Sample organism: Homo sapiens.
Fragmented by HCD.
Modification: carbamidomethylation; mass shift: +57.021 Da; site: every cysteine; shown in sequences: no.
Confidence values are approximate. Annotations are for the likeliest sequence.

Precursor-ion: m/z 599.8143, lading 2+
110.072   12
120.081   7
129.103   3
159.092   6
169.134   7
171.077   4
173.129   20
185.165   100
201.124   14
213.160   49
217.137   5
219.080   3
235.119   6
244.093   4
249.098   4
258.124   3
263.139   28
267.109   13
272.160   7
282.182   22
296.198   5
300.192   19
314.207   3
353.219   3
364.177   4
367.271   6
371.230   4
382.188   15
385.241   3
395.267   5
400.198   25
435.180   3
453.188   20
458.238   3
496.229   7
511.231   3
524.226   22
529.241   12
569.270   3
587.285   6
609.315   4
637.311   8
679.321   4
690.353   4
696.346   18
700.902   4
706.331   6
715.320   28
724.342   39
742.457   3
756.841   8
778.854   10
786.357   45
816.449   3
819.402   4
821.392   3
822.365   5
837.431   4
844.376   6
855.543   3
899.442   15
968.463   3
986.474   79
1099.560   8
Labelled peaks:
263.139 → y2 +PF
400.198 → y3 +H
529.241 → y4 +E
715.320 → y5 +W
786.357 → y6 +A
899.442 → y7 +L
986.474 → y8 +S
1099.560 → y9 +L
213.160 → b2 +VL
300.192 → b3 +S
382.188 → y3-H2O
511.231 → y4-H2O
968.463 → y8-H2O
282.182 → b3-H2O
395.267 → b4-H2O
185.165 → a2
173.129 → int. LS-CO
201.124 → int. LS
235.119 → int. HP
249.098 → int. EH-H2O
258.124 → int. AW
267.109 → int. EH
272.160 → int. SLA
296.198 → int. LSL-H2O
314.207 → int. LSL
435.180 → int. WEH-H2O
453.188 → int. WEH
458.238 → int. SLAW
524.226 → int. AWEH
110.072 → imm H
120.081 → imm F
159.092 → imm W
Peptide call: VLSLAWEHPF, probability 0.99
PTMs: none
Elemental formula: C59H83N13O14
Theoretical neutral mass: 1197.6182 Da
Error: -3.5 ppm
Intensity explained: 75%
Backbone bonds with an ion: 8 of 9
Organism: Homo sapiens
Precursor neutral mass: 1197.614 Da